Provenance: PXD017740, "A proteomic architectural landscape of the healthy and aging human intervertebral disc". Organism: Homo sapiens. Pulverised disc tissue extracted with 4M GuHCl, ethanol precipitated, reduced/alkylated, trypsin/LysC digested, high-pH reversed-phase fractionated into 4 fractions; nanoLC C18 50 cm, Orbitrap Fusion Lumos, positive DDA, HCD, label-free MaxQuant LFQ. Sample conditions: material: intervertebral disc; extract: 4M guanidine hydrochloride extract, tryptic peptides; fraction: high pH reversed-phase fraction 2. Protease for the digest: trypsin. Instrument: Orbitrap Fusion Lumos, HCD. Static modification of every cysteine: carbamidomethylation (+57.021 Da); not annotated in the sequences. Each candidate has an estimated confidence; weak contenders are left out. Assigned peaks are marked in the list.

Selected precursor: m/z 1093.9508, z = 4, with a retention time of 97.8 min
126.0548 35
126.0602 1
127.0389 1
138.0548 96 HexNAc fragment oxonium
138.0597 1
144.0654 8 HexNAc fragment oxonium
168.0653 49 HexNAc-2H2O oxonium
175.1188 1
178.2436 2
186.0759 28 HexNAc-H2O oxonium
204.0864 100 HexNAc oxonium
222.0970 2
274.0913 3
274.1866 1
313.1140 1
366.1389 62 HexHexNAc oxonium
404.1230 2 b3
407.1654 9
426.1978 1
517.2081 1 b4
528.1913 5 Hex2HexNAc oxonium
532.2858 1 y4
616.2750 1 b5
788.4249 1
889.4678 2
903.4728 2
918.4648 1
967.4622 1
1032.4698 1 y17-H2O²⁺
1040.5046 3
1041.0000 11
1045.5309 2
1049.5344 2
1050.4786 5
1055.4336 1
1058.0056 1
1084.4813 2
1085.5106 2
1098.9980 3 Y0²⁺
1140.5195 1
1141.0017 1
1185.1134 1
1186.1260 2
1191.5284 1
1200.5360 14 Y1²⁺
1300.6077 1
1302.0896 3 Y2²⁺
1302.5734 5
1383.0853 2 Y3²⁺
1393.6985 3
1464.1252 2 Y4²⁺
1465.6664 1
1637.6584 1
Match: DQCIVDDITYNVNDTFHK carrying about 2175 Da of N-glycan of unsettled composition, taking the precursor as the M+1 isotope peak (confidence 90%)
Observed mass: 4371.774 Da